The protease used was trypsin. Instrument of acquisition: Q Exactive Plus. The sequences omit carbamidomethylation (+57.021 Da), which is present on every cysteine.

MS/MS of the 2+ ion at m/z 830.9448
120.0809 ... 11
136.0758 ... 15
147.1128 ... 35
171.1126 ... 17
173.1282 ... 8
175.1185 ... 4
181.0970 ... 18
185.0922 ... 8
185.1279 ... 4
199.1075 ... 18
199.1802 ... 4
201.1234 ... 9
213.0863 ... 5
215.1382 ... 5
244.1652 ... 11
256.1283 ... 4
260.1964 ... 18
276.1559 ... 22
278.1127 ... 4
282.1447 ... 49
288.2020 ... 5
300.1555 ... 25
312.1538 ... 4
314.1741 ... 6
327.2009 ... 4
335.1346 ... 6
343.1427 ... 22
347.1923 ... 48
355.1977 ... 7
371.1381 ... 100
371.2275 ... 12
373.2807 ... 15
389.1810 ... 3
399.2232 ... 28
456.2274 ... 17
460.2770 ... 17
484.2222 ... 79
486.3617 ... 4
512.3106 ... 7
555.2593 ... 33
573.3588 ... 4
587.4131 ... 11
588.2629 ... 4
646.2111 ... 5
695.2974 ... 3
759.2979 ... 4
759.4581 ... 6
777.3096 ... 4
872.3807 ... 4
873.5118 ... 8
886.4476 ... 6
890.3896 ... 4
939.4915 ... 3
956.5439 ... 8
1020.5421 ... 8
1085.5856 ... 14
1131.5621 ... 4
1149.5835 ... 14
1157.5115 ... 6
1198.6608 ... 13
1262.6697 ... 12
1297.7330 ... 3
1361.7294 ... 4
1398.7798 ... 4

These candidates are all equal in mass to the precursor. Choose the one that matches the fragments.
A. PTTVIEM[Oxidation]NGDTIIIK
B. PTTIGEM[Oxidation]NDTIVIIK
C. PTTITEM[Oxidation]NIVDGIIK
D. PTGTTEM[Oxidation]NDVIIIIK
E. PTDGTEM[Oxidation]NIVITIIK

Candidate A: PTTVIEM[Oxidation]NGDTIIIK.

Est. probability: 99%
Fragment annotation: 147.1128 = y1; 171.1126 = a2; 181.0970 = b2-H2O; 199.1075 = b2; 260.1964 = y2; 282.1447 = b3-H2O; 300.1555 = b3; 371.2275 = y7-H2O²⁺; 373.2807 = y3; 399.2232 = b4; 486.3617 = y4; 512.3106 = b5; 587.4131 = y5; 759.4581 = y7; 873.5118 = y8; 956.5439 = y9-CH4SO; 1020.5421 = y9; 1085.5856 = y10-CH4SO; 1131.5621 = y10-H2O; 1149.5835 = y10; 1157.5115 = b11-H2O; 1198.6608 = y11-CH4SO; 1262.6697 = y11; 1297.7330 = y12-CH4SO; 1361.7294 = y12; 1398.7798 = y13-CH4SO